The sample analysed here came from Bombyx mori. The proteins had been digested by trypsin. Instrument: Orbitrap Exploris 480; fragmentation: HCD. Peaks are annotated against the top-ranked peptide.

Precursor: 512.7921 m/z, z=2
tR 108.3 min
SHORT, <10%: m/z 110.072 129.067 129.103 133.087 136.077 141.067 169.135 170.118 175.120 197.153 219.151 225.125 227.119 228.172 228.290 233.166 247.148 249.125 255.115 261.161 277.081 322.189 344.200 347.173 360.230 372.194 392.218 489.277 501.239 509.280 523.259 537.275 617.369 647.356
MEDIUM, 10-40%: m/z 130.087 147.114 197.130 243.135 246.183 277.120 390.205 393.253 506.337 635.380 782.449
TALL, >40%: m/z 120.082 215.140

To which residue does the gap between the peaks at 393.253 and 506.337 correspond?
The gap is 113.084, which matches leucine or isoleucine (L/I), residue mass 113.084.

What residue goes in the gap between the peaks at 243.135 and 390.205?
Observed difference: 147.070. Matching residue: phenylalanine (F). Residue mass: 147.068.

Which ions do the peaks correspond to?
147.114 [y1 +K] | 246.183 [y2 +V] | 393.253 [y3 +F] | 506.337 [y4 +I] | 635.380 [y5 +E] | 782.449 [y6 +F] | 243.135 [b2 +EL] | 390.205 [b3 +F] | 129.103 [y1-H2O] | 130.087 [y1-NH3] | 228.172 [y2-H2O] | 617.369 [y5-H2O] | 225.125 [b2-H2O] | 372.194 [b3-H2O] | 501.239 [b4-H2O] | 215.140 [a2] | 219.151 [int(FV-CO)] | 233.166 [int(LF-CO)] | 247.148 [int(FV)] | 249.125 [int(FE-CO)] | 261.161 [int(LF)] | 277.120 [int(FE)] | 360.230 [int(IFV)] | 489.277 [int(EIFV)] | 537.275 [int(FEIF)] | 120.082 [imm(F)]

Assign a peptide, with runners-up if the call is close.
{"ELFEIFVK": "99%"}

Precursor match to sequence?
Calc. m/z 512.7893, error +5.4 ppm.

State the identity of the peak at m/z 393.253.
The ion y3 gives the peak at m/z 393.253; it corresponds to the last 3 residues (FVK), charge 1+.

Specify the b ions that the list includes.
b2 and b3.

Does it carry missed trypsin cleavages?
None were missed.